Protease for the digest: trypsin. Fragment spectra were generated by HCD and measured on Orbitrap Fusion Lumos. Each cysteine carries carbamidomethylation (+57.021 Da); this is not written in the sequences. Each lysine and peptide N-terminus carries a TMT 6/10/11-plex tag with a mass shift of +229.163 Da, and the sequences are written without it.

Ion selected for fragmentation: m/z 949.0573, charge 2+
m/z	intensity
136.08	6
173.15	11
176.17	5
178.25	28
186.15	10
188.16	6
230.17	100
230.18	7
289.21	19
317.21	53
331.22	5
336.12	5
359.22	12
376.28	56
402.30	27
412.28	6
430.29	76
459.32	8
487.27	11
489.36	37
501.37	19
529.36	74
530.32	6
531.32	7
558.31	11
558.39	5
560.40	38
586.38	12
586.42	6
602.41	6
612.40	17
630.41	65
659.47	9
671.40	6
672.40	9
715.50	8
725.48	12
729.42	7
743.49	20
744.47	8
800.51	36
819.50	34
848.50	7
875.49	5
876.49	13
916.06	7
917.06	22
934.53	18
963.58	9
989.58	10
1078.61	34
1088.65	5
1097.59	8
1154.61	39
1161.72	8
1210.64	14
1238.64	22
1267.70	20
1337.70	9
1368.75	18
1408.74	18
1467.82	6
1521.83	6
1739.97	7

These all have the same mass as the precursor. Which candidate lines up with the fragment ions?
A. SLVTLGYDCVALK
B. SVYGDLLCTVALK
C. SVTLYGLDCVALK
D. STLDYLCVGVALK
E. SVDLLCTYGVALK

Pick A, SLVTLGYDCVALK. Matched ions (b and y): 23 for A, 9 for B, 15 for C, 9 for D and 9 for E.

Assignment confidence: 0.99
Peak assignments: 136.08 Imm-Y | 230.17 whole tag | 289.21 a1 | 317.21 b1 | 336.12 internal GYD | 376.28 y1 | 402.30 a2 | 412.28 b2-18 | 430.29 b2 | 489.36 y2 | 501.37 a3 | 529.36 b3 | 560.40 y3 | 602.41 a4 | 612.40 b4-18 | 630.41 b4 | 659.47 y4 | 715.50 a5 | 725.48 b5-18 | 743.49 b5 | 800.51 b6 | 819.50 y5 | 934.53 y6 | 963.58 b7 | 1078.61 b8 | 1097.59 y7 | 1154.61 y8 | 1210.64 a9 | 1238.64 b9 | 1267.70 y9 | 1337.70 b10 | 1368.75 y10 | 1408.74 b11 | 1467.82 y11 | 1521.83 b12